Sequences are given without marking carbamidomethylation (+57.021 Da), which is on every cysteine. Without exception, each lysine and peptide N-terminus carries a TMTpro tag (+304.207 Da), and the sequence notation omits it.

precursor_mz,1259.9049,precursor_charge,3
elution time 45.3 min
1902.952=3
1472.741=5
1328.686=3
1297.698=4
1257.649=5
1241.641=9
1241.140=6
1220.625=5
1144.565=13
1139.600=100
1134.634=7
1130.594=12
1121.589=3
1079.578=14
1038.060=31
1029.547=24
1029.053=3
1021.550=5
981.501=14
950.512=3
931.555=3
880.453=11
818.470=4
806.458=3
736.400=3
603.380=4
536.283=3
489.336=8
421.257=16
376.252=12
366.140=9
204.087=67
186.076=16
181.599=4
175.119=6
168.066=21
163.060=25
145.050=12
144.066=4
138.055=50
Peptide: ALN[Glycan:HexNAc2Hex8]GSALYTGSSLDFVR [good]
Modified residues: an N-glycan of composition HexNAc2Hex8 on N3 | Monoisotopic mass: 3776.6833 Da | Intensity explained: 77% | Bonds covered: 12 of 16 | Protein's organism: Mus musculus | Neutral mass: 3776.693 Da
Peaks accounted for: 175.119 y1 | 421.257 y3 | 536.283 y4 | 736.400 y6 | 880.453 y8 | 981.501 y9 | 1144.565 y10 | 1257.649 y11 | 1328.686 y12 | 1472.741 y14 | 376.252 b1 | 489.336 b2 | 603.380 b3 | 818.470 b6 | 931.555 b7 | 138.055 oxonium HexNAc fragment | 144.066 oxonium HexNAc fragment | 168.066 oxonium HexNAc-2H2O | 186.076 oxonium HexNAc-H2O | 204.087 oxonium HexNAc | 366.140 oxonium HexHexNAc | 1038.060 Y0²⁺ | 1139.600 Y1²⁺ | 1241.140 Y2²⁺ | 1241.641 Y2²⁺ isotope

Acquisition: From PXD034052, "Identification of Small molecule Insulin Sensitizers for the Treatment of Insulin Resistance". The specimen is from Mus musculus. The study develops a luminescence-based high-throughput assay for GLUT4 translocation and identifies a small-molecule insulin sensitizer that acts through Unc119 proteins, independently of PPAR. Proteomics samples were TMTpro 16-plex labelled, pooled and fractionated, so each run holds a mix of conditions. The sample: multiplex: pooled TMTpro-16plex channels of mixed experimental conditions. Peptides were generated by digestion with trypsin. The mass spectrometer used was Orbitrap Eclipse, with HCD as the fragmentation method.